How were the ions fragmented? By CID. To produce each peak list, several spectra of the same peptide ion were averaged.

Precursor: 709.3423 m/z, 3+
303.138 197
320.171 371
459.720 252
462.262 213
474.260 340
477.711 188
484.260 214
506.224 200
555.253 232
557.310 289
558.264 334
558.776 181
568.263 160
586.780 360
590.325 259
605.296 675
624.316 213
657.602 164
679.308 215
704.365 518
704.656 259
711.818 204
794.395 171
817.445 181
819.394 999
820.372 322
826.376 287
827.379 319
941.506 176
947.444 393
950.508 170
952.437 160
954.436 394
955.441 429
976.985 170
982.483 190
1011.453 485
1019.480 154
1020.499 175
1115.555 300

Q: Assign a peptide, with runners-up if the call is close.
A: YRPFDFQGPAQDVMEAVR
Estimated confidence: 99%

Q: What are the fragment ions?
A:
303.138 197 b2-NH3
320.171 371 b2
459.720 252 ?
462.262 213 ?
474.260 340 y4
477.711 188 b7²⁺
484.260 214 ?
506.224 200 b8²⁺
555.253 232 ?
557.310 289 ?
558.264 334 y10²⁺
558.776 181 y10²⁺ isotope
568.263 160 ?
586.780 360 y11²⁺
590.325 259 ?
605.296 675 y5
624.316 213 ?
657.602 164 ?
679.308 215 b5
704.365 518 y6
704.656 259 ?
711.818 204 b12²⁺
794.395 171 ?
817.445 181 ?
819.394 999 y7
820.372 322 ?
826.376 287 b6
827.379 319 ?
941.506 176 ?
947.444 393 y8
950.508 170 ?
952.437 160 ?
954.436 394 b7
955.441 429 b7 isotope
976.985 170 ?
982.483 190 ?
1011.453 485 b8
1019.480 154 ?
1020.499 175 ?
1115.555 300 y10

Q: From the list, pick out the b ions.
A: b2, b5, b6, b7, b8 and b12.